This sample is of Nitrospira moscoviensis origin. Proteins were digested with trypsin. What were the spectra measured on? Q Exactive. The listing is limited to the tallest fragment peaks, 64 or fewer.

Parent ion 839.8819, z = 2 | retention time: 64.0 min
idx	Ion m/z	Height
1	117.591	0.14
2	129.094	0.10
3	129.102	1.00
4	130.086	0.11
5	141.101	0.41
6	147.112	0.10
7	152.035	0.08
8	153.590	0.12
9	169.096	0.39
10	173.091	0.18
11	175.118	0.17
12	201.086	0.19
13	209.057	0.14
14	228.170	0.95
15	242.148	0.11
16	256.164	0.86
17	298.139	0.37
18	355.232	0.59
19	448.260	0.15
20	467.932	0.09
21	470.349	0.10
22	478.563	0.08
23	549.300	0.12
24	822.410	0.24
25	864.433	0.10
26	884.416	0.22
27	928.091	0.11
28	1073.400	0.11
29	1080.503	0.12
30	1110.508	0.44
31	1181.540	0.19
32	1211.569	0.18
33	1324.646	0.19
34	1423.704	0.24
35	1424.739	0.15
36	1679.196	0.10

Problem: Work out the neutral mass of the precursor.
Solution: Using (m/z − 1.00728) × 2, the mass is 1677.749 Da.

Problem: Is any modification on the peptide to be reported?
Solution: None.

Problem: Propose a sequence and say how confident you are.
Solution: AEPAETEESWTGMIK (confident, 99%)

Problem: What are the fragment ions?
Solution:
y1-H2O 129.102
b3 298.139
y7 822.410
b2 201.086
y10 1181.540
a2 173.091
y4 448.260
y9 1080.503
y5 549.300
y1-NH3 130.086
y1 147.112

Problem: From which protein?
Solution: Uncharacterized protein (NITMOv2_2039, A0A0K2GBX7), residues 203 to 217.